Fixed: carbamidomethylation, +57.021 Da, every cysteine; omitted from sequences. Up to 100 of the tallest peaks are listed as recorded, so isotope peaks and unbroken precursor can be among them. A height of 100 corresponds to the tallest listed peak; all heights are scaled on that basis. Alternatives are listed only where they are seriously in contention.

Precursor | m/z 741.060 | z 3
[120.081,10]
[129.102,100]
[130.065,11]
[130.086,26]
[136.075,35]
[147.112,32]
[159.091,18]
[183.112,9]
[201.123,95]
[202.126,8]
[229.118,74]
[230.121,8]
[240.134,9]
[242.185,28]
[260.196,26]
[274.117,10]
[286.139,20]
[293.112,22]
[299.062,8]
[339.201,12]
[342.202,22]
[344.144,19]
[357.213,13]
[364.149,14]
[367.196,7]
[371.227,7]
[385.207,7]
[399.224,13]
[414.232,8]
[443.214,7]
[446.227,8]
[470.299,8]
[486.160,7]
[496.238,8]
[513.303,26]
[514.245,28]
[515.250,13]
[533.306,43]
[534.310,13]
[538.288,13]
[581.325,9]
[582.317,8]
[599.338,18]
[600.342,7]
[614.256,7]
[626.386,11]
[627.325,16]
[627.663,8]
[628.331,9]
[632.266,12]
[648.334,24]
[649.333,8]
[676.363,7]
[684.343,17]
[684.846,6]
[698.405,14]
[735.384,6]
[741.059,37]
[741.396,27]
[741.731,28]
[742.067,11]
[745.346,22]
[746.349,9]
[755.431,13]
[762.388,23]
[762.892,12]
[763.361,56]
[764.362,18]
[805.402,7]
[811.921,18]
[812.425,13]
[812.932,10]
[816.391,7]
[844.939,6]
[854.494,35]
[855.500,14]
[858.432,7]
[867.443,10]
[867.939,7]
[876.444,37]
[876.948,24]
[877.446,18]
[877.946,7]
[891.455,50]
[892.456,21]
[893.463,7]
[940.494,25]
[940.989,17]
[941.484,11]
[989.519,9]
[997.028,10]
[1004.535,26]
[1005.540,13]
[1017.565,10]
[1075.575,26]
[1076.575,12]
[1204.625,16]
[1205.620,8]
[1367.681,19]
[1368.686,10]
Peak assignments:
y1 +K	147.11
y2 +L	260.20
y4 +SW	533.31
y5 +D	648.33
y6 +D	763.36
y7 +K	891.46
y7^2	446.23
y8 +L	1004.54
y9 +A	1075.58
y9^2	538.29
y10 +E	1204.63
y11 +Y	1367.68
y11^2	684.34
y13^2 +GV	762.39
y14^2 +V	811.92
y15^2 +E	876.44
y16^2 +K	940.49
b15^2	844.94
y1-NH3	130.09
y2-H2O	242.19
y6-H2O	745.35
y15-H2O^2	867.44
a1	129.10
p-NH3^3	735.38
int EV-CO	201.12
int EV	229.12
int SW	274.12
int EVG	286.14
int YE	293.11
int KEV-H2O	339.20
int KEV	357.21
int YEA	364.15
int EVGV	385.21
int GKEV	414.23
immonium Y	136.08
immonium W	159.09
int EV-CO+i	202.13
int EV+i	230.12
y4+i	534.31
y5+i	649.33
y11^2+i	684.85
y6-H2O+i	746.35
y13^2+i	762.89
y6+i	764.36
y14^2+i	812.43
y14^2+2i	812.93
y15-H2O^2+i	867.94
y15^2+i	876.95
y15^2+2i	877.45
y15^2+3i	877.95
y7+i	892.46
y7+2i	893.46
y16^2+i	940.99
y16^2+2i	941.48
y8+i	1005.54
y9+i	1076.58
y10+i	1205.62
y11+i	1368.69
Candidate: (+43.01)-LQGKEVGVYEALKDDSWLK
Estimated probability: 90%
Modified residues: carbamylation on the N-terminus
Explained intensity: 69%
Bonds covered: 14 of 18
Neutral mass: 2220.158 Da

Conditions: In terms of species, the sample is from Homo sapiens. The digesting enzyme was trypsin. Tandem mass spectra were obtained by HCD.